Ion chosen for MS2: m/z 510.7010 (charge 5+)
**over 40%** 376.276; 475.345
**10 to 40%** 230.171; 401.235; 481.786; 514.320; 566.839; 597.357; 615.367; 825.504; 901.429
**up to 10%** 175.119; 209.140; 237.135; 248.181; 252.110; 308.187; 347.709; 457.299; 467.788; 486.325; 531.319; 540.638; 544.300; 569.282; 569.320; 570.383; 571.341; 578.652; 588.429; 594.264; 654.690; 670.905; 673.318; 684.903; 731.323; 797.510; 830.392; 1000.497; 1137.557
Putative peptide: (+229.16)-NGLTPLHVAVHHNNLDIVK(+229.16), 0.99
Calculated monoisotopic mass: 2548.4644 Da | Mass error: +1.7 ppm | Share of listed intensity explained: 79% | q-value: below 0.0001 | Species: Mus musculus | Order not shown by the fragments: N1-G2, P5-L6, V10-H11, H12-N13, L15-D16
Interpreted peaks: 376.276 [y1]; 475.345 [y2]; 825.504 [b6]; 615.367 [b4]; 481.786 [b7^2]; 514.320 [b3]; 230.171 [tag ion]; 566.839 [b9^2]; 401.235 [b2]; 597.357 [b4-H2O]; 797.510 [a6]; 531.319 [b8^2]; 578.652 [b14^3]; 654.690 [b16^3]; 588.429 [y3]; 209.140 [int HV-CO]; 486.325 [a3]; 540.638 [b13^3]; 237.135 [int HV]; 684.903 [b11^2]; 252.110 [int HN]

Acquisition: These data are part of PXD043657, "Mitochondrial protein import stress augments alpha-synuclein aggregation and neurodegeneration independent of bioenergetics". The sample originates from Mus musculus. Sample conditions: material: spinal cord, Triton X-100 insoluble fraction; extract: 0.5% Triton X-100 insoluble fraction. The peptides come from proteins digested with trypsin. The experiment used Orbitrap Fusion Lumos as its mass spectrometer.